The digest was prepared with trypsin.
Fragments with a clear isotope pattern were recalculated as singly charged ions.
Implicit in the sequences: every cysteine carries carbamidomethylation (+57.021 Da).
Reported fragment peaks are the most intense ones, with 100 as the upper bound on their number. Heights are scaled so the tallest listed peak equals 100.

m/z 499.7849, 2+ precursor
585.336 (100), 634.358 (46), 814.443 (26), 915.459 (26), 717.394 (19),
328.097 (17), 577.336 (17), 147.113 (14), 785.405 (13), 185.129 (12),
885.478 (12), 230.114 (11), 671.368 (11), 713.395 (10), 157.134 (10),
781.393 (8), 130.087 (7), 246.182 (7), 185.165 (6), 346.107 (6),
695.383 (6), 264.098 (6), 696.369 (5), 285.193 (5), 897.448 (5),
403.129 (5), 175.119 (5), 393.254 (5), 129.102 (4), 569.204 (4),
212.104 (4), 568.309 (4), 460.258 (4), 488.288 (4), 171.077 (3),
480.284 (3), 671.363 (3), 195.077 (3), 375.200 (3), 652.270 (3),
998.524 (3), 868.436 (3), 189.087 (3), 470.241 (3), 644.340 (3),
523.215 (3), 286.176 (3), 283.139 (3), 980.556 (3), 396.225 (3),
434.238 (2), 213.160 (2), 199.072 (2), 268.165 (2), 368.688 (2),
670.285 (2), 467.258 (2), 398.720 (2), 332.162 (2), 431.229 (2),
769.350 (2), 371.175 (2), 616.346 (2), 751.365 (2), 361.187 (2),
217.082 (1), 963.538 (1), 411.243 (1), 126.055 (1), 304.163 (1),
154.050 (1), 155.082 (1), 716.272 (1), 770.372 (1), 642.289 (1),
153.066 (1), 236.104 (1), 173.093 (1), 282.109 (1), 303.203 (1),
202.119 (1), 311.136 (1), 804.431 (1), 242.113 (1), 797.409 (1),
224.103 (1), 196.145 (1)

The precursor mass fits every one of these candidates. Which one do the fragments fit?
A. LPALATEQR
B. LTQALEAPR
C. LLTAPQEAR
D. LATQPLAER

(D)
b and y ion matches: 3 for A, 3 for B, 3 for C and 10 for D.

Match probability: 0.99
Peak annotations: a2 at 157.13, y1 at 175.12, b2 at 185.13, b3-H2O at 268.17, b3 at 286.18, y2 at 304.16, y3 at 375.20, b4-H2O at 396.23, y7-H2O++ at 398.72, y8-H2O++ at 434.24, y4 at 488.29, y5-NH3 at 568.31, y5 at 585.34, y6-H2O at 695.38, y6-NH3 at 696.37, y6 at 713.40, y7-NH3 at 797.41, y7 at 814.44, y8 at 885.48